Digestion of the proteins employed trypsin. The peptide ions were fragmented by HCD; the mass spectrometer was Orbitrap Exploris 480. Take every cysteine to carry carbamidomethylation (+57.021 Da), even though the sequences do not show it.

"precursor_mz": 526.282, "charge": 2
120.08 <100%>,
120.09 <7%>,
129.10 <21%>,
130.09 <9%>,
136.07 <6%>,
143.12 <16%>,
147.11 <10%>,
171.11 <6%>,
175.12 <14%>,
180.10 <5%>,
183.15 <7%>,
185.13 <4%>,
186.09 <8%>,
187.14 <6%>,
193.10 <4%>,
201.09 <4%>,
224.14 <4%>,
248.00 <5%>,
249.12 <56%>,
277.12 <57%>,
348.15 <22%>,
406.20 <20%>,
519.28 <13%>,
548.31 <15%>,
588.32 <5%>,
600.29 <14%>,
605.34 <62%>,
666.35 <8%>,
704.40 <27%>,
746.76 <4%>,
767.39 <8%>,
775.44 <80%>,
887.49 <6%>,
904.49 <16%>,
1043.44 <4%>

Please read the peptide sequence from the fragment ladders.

The precursor ion at m/z 526.282 carries charge 2+, so its neutral mass is 1050.549 Da.

From a start of water plus a proton (19.018), the y ions read from the C-terminal end:
y1 175.12: +156.10 = R
y ion 548.31: +373.19 = unidentified residues
y ion 605.34: +57.03 = G
y ion 704.40: +99.06 = V
y ion 775.44: +71.04 = A
y ion 904.49: +129.05 = E
The gap from the last y ion to the whole peptide (MH+) is 147.07, which corresponds to F

b fragments, read from the N-terminus, starting with one proton (1.007):
b2 277.12: +276.11 = a gap that could be E + F
b3 348.15: +71.03 = A

These singly charged ions give only part of the sequence: FEAVG{373.19}R.

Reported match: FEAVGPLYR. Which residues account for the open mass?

PLY weighs 373.200, for the gap of 373.19.
Whole peptide: calculated 1050.550 Da, measured 1050.549.

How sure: high
Marked peaks: imm(F) at 120.08 | imm(Y) at 136.07 | internal AV-CO at 143.12 | internal AV at 171.11 | y1 at 175.12 | internal EA at 201.09 | a2 at 249.12 | b2 at 277.12 | b3 at 348.15 | y4 at 548.31 | y5-NH3 at 588.32 | y5 at 605.34 | y6 at 704.40 | y7 at 775.44 | y8 at 904.49